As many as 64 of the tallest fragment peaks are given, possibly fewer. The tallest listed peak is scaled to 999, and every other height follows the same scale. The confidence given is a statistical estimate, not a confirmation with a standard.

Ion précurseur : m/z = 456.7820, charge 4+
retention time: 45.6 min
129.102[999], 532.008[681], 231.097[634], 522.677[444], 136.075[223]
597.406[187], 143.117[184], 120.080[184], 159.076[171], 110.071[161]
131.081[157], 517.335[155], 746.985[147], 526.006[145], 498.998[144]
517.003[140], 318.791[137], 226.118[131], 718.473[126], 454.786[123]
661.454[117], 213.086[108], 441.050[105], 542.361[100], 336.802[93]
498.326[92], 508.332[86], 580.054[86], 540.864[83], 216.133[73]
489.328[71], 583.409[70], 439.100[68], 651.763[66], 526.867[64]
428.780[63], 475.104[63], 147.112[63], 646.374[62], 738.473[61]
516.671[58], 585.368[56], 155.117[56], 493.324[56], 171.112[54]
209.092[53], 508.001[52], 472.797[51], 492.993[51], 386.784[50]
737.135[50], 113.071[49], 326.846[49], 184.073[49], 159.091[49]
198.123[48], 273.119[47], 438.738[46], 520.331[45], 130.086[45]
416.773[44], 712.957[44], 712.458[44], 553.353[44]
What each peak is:
231.097 y2
712.458 y13++
159.076 b2
273.119 b3
508.332 b14+++
532.008 b15+++
213.086 y2-H2O
131.081 a2
712.957 y13++ M+1
Proposed peptide: TGNKILRILKSKGLAPD, fairly confident
Chemical formula: C81H146N24O23
Cleavages seen: 5 of 16
Protein: Small ribosomal subunit protein uS15 (RPS13, P62277)
Position in protein: 67-83
Protein's organism: Homo sapiens
Residues whose order the peaks leave open: T1-G2, I5-L14, P16-D17

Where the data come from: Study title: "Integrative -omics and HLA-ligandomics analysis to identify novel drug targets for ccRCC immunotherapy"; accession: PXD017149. Sample source (organism): Homo sapiens. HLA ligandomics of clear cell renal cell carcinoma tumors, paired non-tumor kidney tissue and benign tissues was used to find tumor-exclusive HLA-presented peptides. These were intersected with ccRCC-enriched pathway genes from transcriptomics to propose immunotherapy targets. Experimental condition: material: tumor tissue; clinical group: clear cell renal cell carcinoma; extract: HLA class II peptides (Tü39 and L243 immunoprecipitation). Enzyme: none (no digestion step). Precursors were fragmented using HCD; instrument: LTQ Orbitrap.